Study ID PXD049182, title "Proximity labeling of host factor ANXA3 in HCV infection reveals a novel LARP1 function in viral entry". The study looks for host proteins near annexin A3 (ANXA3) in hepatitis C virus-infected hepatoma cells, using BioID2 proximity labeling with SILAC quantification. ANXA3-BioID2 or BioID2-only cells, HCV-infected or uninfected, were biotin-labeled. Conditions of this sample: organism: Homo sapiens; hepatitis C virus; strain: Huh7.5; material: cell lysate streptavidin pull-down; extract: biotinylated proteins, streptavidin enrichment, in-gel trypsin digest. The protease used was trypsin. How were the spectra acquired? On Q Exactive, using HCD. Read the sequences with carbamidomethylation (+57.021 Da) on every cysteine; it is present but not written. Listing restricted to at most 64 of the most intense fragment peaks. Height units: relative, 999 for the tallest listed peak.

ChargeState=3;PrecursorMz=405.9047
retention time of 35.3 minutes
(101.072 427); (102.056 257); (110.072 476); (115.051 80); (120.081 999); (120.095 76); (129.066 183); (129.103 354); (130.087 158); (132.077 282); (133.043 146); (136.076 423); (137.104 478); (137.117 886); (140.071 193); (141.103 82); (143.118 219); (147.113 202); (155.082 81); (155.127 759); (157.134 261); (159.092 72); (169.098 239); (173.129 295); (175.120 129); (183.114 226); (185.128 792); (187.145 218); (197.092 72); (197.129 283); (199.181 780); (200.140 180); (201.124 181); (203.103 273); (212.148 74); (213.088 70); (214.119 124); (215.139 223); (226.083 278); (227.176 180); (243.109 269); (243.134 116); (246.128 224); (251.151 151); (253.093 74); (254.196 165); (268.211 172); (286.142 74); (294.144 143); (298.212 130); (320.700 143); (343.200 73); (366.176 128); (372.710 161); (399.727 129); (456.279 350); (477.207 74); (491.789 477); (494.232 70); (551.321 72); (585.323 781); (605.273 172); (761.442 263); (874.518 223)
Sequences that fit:
* VNQIQDHLLK(+8) 65%
Fragment ions:
101.072  Q immonium
110.072  H immonium
137.117  y1-H2O+
155.127  y1+
197.092  b2-NH3+
214.119  b2+
268.211  y2+
372.710  y6-NH3++
761.442  y6+
874.518  y7+